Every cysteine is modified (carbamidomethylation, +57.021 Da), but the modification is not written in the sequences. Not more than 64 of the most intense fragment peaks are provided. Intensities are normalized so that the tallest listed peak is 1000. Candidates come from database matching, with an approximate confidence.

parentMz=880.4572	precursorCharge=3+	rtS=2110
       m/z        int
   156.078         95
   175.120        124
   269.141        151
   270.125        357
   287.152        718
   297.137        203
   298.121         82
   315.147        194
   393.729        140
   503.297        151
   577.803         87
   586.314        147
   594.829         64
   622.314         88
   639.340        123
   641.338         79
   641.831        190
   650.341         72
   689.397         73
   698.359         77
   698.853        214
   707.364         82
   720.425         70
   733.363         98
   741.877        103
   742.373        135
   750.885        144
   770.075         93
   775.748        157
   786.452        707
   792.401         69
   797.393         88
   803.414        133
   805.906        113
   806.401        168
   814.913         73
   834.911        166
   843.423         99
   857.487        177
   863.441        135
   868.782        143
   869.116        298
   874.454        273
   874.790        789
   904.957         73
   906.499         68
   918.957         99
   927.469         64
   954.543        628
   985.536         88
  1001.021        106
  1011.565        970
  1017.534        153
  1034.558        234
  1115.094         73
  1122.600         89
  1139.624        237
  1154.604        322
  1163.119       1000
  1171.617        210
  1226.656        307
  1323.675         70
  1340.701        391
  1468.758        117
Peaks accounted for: 175.120 [y1 +R], 503.297 [y4 +TLN], 689.397 [y6 +SV], 786.452 [y7 +P], 393.729 [y7++], 857.487 [y8 +A], 954.543 [y9 +P], 1011.565 [y10 +G], 1139.624 [y11 +Q], 1226.656 [y12 +S], 1340.701 [y13 +N], 1468.758 [y14 +Q], 803.414 [y15++ +H], 1001.021 [y19++], 1163.119 [y22++ +PAR], 775.748 [y22+++], 315.147 [b2 +QW], 639.340 [b5 +PAR], 906.499 [b8 +PGL], 1034.558 [b9 +Q], 1171.617 [b10 +H], 586.314 [b10++], 650.341 [b11++ +Q], 707.364 [b12++ +N], 750.885 [b13++ +S], 814.913 [b14++ +Q], 843.423 [b15++ +G], 927.469 [b17++ +PA], 1122.600 [y11-NH3], 1323.675 [y13-NH3], 297.137 [b2-H2O], 298.121 [b2-NH3], 622.314 [b5-NH3], 1017.534 [b9-NH3], 577.803 [b10-NH3++], 641.338 [b11-H2O++], 641.831 [b11-NH3++], 698.359 [b12-H2O++], 698.853 [b12-NH3++], 741.877 [b13-H2O++], 742.373 [b13-NH3++], 805.906 [b14-H2O++], 806.401 [b14-NH3++], 834.911 [b15-NH3++], 918.957 [b17-NH3++], 287.152 [a2], 874.454 [precursor-H2O+++], 874.790 [precursor-NH3+++]
Sequences that fit:
  QWPARPGLQHQNSQGPAPSVTLNR	confident
Monoisotopic mass: 2638.3477 Da
Explained intensity: 83%
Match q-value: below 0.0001
Measured neutral mass: 2638.350 Da
Order not shown by the fragments: Q1-W2, P3-R5, P6-L8, S19-V20, T21-N23

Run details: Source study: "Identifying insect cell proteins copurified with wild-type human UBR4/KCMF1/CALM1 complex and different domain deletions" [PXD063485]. Origin (species): Trichoplusia ni. Sample details: strain: High Five cells; material: purified recombinant human UBR4/KCMF1/CALM1 complex with copurified insect proteins; extract: HisTrap affinity and size-exclusion purification. The peptides come from proteins digested with trypsin. Fragment spectra were generated by HCD and measured on Orbitrap Exploris 480.